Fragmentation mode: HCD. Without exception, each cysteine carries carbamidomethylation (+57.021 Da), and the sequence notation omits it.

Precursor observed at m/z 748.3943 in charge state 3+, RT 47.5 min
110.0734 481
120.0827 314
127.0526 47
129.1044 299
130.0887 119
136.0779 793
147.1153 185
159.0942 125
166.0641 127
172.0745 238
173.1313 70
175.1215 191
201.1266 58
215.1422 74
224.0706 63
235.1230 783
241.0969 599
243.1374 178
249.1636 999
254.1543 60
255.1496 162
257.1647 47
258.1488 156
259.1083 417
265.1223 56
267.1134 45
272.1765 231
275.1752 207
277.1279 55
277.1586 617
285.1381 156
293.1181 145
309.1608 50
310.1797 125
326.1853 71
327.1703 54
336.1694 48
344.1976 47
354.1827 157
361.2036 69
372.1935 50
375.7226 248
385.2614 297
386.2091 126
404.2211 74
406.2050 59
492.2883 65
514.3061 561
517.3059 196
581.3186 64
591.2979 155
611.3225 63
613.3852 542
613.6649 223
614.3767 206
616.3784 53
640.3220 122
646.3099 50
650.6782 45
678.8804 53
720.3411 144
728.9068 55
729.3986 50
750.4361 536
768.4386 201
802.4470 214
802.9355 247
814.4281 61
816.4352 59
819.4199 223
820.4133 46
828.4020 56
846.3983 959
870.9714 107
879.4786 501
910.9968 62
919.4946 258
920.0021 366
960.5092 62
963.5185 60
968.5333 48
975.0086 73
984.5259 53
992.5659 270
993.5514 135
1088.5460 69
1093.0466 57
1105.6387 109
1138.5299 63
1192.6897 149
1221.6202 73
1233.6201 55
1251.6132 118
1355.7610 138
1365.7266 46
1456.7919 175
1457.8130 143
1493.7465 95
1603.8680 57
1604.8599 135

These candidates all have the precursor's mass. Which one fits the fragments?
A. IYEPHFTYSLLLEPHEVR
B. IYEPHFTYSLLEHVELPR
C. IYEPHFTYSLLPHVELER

B = IYEPHFTYSLLEHVELPR. Matched fragment ions of the b and y series: 14 for A, 20 for B and 14 for C.

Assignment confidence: secure
Peak labels:
a2 249.1636
imm Y 136.0779
internal PH 235.1230
b2 277.1586
y4 514.3061
y5 613.3852
y6 750.4361
y7 879.4786
imm H 110.0734
y15^2+ isotope 920.0021
imm F 120.0827
y3 385.2614
y8 992.5659
y15^2+ 919.4946
y6^2+ 375.7226
y2 272.1765
y13^2+ 802.4470
y1 175.1215
internal LE 243.1374
y12 1456.7919
y2-17 255.1496
internal HF 285.1381
y10 1192.6897
internal YE 293.1181
y11 1355.7610
b5 640.3220
b10 1251.6132
y9 1105.6387
y14^2+ 870.9714
b12 1493.7465
internal LE-28 215.1422
y16-18^2+ 975.0086
internal SL-28 173.1313
b9 1138.5299
y15-17^2+ 910.9968
b3 406.2050
internal SL 201.1266
y13 1603.8680
internal TY 265.1223
b10-18 1233.6201
y12^2+ 728.9068
internal PHFTY 646.3099
internal EH 267.1134